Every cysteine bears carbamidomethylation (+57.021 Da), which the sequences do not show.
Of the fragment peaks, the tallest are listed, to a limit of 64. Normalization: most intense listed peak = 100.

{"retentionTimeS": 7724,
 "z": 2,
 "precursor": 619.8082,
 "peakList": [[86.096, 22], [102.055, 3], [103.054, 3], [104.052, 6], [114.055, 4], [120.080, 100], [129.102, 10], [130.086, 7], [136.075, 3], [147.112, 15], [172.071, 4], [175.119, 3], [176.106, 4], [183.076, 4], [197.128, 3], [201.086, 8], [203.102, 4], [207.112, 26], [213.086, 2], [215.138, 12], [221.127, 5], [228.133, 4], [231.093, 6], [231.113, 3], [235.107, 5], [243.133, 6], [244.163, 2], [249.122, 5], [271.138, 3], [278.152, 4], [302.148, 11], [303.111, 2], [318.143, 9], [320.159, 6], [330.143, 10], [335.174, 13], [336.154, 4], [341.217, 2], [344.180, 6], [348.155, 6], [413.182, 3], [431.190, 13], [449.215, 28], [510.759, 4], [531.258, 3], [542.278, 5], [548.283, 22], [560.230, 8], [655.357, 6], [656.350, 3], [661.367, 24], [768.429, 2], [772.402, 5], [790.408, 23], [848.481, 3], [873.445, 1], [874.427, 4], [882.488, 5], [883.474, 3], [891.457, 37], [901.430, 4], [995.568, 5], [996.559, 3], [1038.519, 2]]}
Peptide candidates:
1. [+42.0106]-ASFTELVNGMK	0.99
Mods: acetylation on the N-terminus
Chemical formula: C54H87N13O18S
Precursor error: +0.5 ppm
Matched intensity: 80%
Backbone bonds with an ion: 9 of 10
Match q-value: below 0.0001
Stretches of unproven order: T4-E5
Fragment ions: 120.080 is Imm-F, 891.457 is y8+, 449.215 is y4+, 207.112 is internal-SF-CO, 661.367 is y6+, 548.283 is y5+, 86.096 is Imm-L/I, 147.112 is y1+, 335.174 is y3+, 431.190 is b4-H2O+, 215.138 is internal-EL-CO, 129.102 is y1-H2O+, 330.143 is b3-H2O+, 318.143 is y3-NH3+, 560.230 is b5-H2O+, 201.086 is b2+, 130.086 is y1-NH3+, 243.133 is internal-EL, 320.159 is a3+, 104.052 is Imm-M, 344.180 is internal-TEL, 348.155 is b3+, 235.107 is internal-SF, 249.122 is internal-FT, 221.127 is internal-FT-CO, 172.071 is internal-NG, 874.427 is y8-NH3+, 336.154 is internal-SFT, 183.076 is b2-H2O+, 114.055 is b1+, 510.759 is y9-H2O++, 278.152 is y2+, 231.113 is internal-FT-H2O, 531.258 is y5-NH3+, 102.055 is Imm-E, 271.138 is internal-VNG, 1038.519 is y9+, 303.111 is internal-NGM, 873.445 is y8-H2O+

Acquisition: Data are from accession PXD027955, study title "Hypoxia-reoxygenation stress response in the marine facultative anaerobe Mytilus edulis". Organism of origin: Mytilus edulis. The protease here was trypsin. Acquisition instrument: Q Exactive.